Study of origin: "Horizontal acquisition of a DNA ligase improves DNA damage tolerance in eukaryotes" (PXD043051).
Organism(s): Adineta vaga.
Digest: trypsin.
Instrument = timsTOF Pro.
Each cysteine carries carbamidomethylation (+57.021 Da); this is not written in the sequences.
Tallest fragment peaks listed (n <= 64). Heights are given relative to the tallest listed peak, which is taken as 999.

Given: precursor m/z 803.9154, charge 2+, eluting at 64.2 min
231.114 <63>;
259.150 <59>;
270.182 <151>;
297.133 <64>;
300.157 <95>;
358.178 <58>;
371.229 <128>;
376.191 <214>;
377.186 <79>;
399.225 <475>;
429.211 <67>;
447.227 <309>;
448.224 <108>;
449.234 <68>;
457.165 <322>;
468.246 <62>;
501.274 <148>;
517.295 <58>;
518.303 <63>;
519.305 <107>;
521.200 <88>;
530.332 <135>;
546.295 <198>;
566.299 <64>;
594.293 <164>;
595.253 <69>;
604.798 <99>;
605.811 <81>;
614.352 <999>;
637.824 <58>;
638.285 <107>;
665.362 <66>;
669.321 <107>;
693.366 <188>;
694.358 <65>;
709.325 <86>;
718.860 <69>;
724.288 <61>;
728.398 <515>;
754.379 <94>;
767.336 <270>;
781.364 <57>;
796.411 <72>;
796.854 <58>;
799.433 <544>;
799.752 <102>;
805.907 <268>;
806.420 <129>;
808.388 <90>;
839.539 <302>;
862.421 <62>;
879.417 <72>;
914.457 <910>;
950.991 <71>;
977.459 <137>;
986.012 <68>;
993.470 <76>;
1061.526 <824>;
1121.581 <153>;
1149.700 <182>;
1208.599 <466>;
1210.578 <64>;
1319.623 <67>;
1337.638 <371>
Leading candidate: VAVEFFDANPEIQK 0.99
Modifications: none
Molecular formula: C74H111N17O23
Mass error: +7.7 ppm
Bond coverage: 10 of 13
Precursor neutral mass: 1605.816 Da
Order taken from the database: E11-K14
Fragment ions: 270.182 [b3], 300.157 [int(AVE)], 358.178 [int(VEF-18)], 371.229 [y3-17], 376.191 [int(VEF)], 399.225 [b4], 447.227 [int(AVEF)], 468.246 [int(PEIQ)], 517.295 [y4], 518.303 [a5], 546.295 [b5], 604.798 [y10^2+], 614.352 [y5], 669.321 [y11^2+], 693.366 [b6], 718.860 [y12^2+], 728.398 [y6], 754.379 [y13^2+], 799.433 [y7], 808.388 [b7], 879.417 [b8], 914.457 [y8], 993.470 [b9], 1061.526 [y9], 1208.599 [y10], 1319.623 [y11-18], 1337.638 [y11]